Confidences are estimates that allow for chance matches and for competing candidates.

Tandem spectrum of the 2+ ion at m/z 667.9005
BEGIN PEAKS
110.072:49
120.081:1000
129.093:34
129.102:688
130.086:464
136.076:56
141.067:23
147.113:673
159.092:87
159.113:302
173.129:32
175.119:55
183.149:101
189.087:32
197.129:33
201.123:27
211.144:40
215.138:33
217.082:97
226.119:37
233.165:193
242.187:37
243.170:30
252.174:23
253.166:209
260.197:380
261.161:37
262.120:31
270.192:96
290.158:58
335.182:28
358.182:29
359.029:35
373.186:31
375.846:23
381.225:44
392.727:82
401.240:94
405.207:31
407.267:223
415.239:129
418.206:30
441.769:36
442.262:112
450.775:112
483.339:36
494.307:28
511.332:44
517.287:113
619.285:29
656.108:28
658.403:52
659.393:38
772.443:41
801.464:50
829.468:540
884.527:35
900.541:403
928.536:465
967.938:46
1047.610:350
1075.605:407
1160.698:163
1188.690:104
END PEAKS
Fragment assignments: 120.081 [immonium F]; 129.102 [y1-H2O]; 130.086 [y1-NH3]; 147.113 [y1]; 233.165 [int. IF-CO]; 242.187 [y2-H2O]; 243.170 [y2-NH3]; 253.166 [b2-NH3]; 260.197 [y2]; 261.161 [int. IF]; 262.120 [int. FN]; 270.192 [b2]; 381.225 [b3-NH3]; 407.267 [y3]; 415.239 [b7++]; 418.206 [int. FNGV]; 483.339 [a4]; 494.307 [b4-NH3]; 511.332 [b4]; 658.403 [b5]; 659.393 [prec-NH3++]; 772.443 [b6]; 829.468 [b7]; 900.541 [a8]; 928.536 [b8]; 1047.610 [a9]; 1075.605 [b9]; 1160.698 [a10]; 1188.690 [b10]
First choice: LRQIFNGVFLK
Certainty: firm
Calculated monoisotopic mass: 1333.7870 Da | Mass error: -0.4 ppm | Bond coverage: 8 of 10 | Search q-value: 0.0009 | Precursor neutral mass: 1333.786 Da

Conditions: The sample comes from Arabidopsis thaliana. Recorded for this sample: material: seedlings, 3 days old; strain: Col-0; genotype: pACTIN2::FLAG-eL18y transgenic; extract: anti-FLAG immunoprecipitate; method: in-gel digest, nanoLC-MS/MS Q Exactive. Digestion protease: trypsin. The spectra were recorded with HCD fragmentation.